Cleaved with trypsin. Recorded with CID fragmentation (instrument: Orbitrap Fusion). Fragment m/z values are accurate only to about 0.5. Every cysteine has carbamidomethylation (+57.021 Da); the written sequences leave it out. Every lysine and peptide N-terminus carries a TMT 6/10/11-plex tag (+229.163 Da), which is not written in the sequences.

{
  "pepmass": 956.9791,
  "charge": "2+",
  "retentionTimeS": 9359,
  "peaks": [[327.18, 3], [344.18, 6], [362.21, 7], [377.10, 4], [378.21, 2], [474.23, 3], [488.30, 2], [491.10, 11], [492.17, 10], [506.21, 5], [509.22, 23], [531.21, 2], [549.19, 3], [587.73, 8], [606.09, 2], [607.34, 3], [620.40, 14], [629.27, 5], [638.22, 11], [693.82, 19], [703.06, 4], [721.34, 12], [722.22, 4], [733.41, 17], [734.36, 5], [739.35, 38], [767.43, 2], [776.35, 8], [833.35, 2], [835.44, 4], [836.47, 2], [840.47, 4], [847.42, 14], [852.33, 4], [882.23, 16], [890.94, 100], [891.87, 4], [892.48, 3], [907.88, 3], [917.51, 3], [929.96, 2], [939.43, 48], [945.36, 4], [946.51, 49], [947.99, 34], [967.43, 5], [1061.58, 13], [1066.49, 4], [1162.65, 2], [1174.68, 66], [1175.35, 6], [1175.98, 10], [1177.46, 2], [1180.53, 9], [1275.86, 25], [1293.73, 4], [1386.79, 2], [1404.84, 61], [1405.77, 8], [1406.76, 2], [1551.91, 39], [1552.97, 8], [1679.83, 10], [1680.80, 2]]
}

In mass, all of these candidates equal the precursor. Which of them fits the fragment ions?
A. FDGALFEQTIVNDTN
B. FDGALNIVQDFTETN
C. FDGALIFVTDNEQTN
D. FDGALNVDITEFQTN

FDGALNVDITEFQTN, labeled D. For the b and y ions, the match counts are 9 for A, 10 for B, 11 for C and 22 for D.

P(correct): 99%
Fragment assignments:
362.21 y3
509.22 y4
638.22 y5
739.35 y6
852.33 y7
967.43 y8
1066.49 y9
1180.53 y10
1293.73 y11
377.10 b1
549.19 b3
620.40 b4
733.41 b5
847.42 b6
946.51 b7
1061.58 b8
1174.68 b9
1275.86 b10
1404.84 b11
1551.91 b12
1679.83 b13
344.18 y3-H2O
721.34 y6-H2O
835.44 y7-NH3
474.23 b2-H2O
531.21 b3-H2O
1386.79 b11-H2O
947.99 prec-H2O^2+
734.36 b5 iso1
836.47 y7-NH3 iso1
1405.77 b11 iso1
1552.97 b12 iso1
1680.80 b13 iso1